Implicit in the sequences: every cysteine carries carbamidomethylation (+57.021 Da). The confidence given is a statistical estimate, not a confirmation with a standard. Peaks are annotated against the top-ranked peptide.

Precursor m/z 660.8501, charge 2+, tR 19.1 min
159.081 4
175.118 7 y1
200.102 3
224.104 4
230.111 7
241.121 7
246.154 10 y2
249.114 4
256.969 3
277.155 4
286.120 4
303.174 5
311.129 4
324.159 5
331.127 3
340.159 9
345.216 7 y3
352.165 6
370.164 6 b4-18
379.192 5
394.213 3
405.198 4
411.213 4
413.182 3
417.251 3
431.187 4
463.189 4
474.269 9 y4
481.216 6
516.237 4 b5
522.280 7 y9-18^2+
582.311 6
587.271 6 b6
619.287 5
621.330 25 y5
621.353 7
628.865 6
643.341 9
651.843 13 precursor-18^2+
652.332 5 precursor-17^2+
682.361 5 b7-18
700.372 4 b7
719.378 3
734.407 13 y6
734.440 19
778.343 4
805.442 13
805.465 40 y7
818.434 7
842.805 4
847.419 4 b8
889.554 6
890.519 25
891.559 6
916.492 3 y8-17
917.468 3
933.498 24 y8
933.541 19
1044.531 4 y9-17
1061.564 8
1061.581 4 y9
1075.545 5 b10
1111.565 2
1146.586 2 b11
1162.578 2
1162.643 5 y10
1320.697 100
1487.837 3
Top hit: GTTQQALFEVAR
Match confidence: confident
Modified residues: none | Bond coverage: 10 of 11 | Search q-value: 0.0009 | Order taken from the database: G1-T2

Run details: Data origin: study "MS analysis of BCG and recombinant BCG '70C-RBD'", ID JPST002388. Sample details: organism: Mycobacterium bovis BCG; medium: Sauton medium; extract: SDS-PAGE gel band, in-gel trypsin digest. Enzyme: trypsin. Tandem mass spectra were obtained on TripleTOF 5600.